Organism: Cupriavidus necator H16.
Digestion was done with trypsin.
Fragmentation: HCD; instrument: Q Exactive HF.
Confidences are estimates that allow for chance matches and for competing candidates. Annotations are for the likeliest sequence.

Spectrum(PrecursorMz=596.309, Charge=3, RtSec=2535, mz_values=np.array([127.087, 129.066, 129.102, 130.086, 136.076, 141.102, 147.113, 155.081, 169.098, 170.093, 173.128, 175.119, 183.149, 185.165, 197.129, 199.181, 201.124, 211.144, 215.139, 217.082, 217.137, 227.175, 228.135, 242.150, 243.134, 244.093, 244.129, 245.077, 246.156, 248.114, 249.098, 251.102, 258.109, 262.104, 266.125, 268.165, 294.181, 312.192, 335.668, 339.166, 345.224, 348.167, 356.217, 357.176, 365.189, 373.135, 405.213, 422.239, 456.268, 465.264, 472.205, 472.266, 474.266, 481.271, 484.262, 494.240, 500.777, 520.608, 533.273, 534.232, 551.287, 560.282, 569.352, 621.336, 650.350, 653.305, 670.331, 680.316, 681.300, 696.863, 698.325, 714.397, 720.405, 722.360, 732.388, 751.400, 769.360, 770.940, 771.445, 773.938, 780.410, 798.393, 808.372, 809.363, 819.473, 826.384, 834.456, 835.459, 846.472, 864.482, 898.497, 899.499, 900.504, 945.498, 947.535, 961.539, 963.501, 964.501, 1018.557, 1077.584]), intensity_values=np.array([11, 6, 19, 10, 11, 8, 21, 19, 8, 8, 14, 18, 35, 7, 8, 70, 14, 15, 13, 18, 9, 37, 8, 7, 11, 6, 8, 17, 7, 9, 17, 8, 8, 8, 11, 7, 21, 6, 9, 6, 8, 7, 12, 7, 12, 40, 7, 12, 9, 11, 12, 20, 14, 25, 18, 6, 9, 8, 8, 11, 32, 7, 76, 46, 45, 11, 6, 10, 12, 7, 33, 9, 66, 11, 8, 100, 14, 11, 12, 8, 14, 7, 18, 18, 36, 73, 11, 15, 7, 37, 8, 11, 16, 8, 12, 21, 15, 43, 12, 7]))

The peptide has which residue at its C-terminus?
The residue is lysine (K).

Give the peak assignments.
147.113: y1
294.181: y2
422.239: y3
551.287: y4
650.350: y5
751.400: y6
864.482: y7
961.539: y8
481.271: y8 2+
1018.557: y9
266.125: b2
365.189: b3
494.240: b4
698.325: b6
769.360: b7
826.384: b8
129.102: y1-H2O
130.086: y1-NH3
405.213: y3-NH3
533.273: y4-H2O
846.472: y7-H2O
472.266: y8-H2O 2+
500.777: y9-H2O 2+
248.114: b2-H2O
249.098: b2-NH3
348.167: b3-NH3
534.232: b5-NH3
680.316: b6-H2O
681.300: b6-NH3
808.372: b8-H2O
809.363: b8-NH3
560.282: b11-H2O 2+
670.331: a6
798.393: a8
268.165: internal-GPL
312.192: internal-PLT
339.166: internal-VEQ-H2O
357.176: internal-VEQ

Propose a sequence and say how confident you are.
QHVEGFAGPLTVEQFK (confidence 0.99)

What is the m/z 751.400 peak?
That peak, m/z 751.400, is y6: the last 6 residues (TVEQFK), charge 1+.

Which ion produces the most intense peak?
m/z 751.400 is assigned as y6, that is, the last 6 residues (TVEQFK), charge 1+.